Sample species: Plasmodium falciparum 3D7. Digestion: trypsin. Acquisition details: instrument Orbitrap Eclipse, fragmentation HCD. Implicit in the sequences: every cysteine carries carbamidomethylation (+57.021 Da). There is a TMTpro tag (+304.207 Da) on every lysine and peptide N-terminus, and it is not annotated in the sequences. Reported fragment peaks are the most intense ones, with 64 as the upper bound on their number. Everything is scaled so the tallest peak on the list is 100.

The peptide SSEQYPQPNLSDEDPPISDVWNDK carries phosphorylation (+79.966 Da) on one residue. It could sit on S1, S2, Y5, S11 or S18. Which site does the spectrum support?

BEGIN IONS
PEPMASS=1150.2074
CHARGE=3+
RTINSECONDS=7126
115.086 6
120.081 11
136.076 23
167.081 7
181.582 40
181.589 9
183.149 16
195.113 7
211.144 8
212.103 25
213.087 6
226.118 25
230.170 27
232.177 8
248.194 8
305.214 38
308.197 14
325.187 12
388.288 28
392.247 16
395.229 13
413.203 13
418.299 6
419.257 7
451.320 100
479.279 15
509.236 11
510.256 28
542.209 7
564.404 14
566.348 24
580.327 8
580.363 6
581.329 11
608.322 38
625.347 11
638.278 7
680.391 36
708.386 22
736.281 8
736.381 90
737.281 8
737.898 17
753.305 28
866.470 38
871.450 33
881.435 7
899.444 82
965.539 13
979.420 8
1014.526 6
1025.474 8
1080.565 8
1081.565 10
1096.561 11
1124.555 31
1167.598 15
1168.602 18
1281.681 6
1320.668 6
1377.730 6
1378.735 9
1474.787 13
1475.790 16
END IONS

Ion(s) b5 at 899.444 and b7 at 1124.555: match for S11, no match for Y5. The site that agrees with y10(2+) at 737.898, y7 at 1167.598 and y10 at 1474.787 is S11 and not S18. With the modification on S11 there is a fit to b3 at 608.322, b4 at 736.381 and b5 at 899.444; with it on S2 there is not. The site is S11, and the peptide is written SSEQYPQPNLS(+79.97)DEDPPISDVWNDK.

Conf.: 99%
Assignments:
136.076 imm. Y
183.149 internal-PI-28
195.113 internal-PP
211.144 internal-PI
212.103 internal-PN
213.087 internal-DP
226.118 internal-PQ
305.214 cleaved tag
308.197 internal-PPI
325.187 internal-PNL
392.247 b1
395.229 internal-PPIS
413.203 internal-PISD
451.320 y1
479.279 b2
510.256 internal-PPISD
566.348 y2
580.327 a3
608.322 b3
680.391 y3
708.386 a4
736.381 b4
737.898 y10(2+)
866.470 y4
871.450 a5
881.435 b5-18
899.444 b5
965.539 y5
1080.565 y6
1081.565 y6 isotope
1096.561 a7
1124.555 b7
1167.598 y7
1168.602 y7 isotope
1377.730 y9
1474.787 y10
1475.790 y10 isotope